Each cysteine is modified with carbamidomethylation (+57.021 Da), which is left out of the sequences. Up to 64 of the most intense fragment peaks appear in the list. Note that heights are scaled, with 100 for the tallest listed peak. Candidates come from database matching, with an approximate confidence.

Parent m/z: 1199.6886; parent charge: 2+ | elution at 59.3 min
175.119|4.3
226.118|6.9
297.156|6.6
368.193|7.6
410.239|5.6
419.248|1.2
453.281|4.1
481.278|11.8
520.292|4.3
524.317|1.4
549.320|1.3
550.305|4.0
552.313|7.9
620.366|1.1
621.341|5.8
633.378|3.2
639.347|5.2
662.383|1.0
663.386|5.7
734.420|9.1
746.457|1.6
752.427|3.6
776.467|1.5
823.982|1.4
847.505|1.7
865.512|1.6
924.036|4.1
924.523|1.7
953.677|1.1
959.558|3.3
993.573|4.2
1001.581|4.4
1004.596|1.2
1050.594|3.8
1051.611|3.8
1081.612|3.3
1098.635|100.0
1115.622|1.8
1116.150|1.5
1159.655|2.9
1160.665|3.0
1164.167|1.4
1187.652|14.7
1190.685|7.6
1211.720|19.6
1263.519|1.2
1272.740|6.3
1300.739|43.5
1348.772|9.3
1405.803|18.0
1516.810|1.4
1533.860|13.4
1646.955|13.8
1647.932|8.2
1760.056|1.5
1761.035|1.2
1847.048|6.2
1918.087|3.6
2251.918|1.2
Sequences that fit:
  APQALASILQGHLPPSALLTMLR (confidence 99%)
PTMs: none | Chemical formula: C108H184N30O29S | Monoisotopic mass: 2397.3566 Da | Cleavages seen: 18 of 22 | Protein: BLOC-2 complex member HPS6 (HPS6, Q86YV9) | Species: Homo sapiens | Observed mass: 2397.363 Da
Matched peaks:
175.119|4.3 (y1)
226.118|6.9 (internal PQ)
297.156|6.6 (b3)
368.193|7.6 (b4)
410.239|5.6 (internal PQAL)
419.248|1.2 (y3)
453.281|4.1 (a5)
481.278|11.8 (b5)
520.292|4.3 (y4)
524.317|1.4 (a6)
549.320|1.3 (none)
550.305|4.0 (none)
552.313|7.9 (b6)
620.366|1.1 (none)
621.341|5.8 (b7-18)
633.378|3.2 (y5)
639.347|5.2 (b7)
662.383|1.0 (none)
663.386|5.7 (none)
734.420|9.1 (b8-18)
746.457|1.6 (y6)
752.427|3.6 (b8)
776.467|1.5 (none)
823.982|1.4 (y15^2+)
847.505|1.7 (b9-18)
865.512|1.6 (b9)
924.036|4.1 (y17^2+)
924.523|1.7 (none)
953.677|1.1 (none)
959.558|3.3 (y18^2+)
993.573|4.2 (b10)
1001.581|4.4 (y9)
1004.596|1.2 (none)
1050.594|3.8 (b11)
1051.611|3.8 (y20^2+)
1081.612|3.3 (y10-17)
1098.635|100.0 (y10)
1115.622|1.8 (none)
1116.150|1.5 (none)
1159.655|2.9 (a12)
1160.665|3.0 (a12 iso1)
1164.167|1.4 (y22^2+)
1187.652|14.7 (b12)
1190.685|7.6 (parent-18^2+)
1211.720|19.6 (y11)
1263.519|1.2 (none)
1272.740|6.3 (a13)
1300.739|43.5 (b13)
1348.772|9.3 (y12)
1405.803|18.0 (y13)
1516.810|1.4 (none)
1533.860|13.4 (y14)
1646.955|13.8 (y15)
1647.932|8.2 (none)
1760.056|1.5 (none)
1761.035|1.2 (none)
1847.048|6.2 (y17)
1918.087|3.6 (y18)
2251.918|1.2 (none)

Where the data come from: The sample was obtained from Homo sapiens. Protease: trypsin. Fragmentation was done with HCD.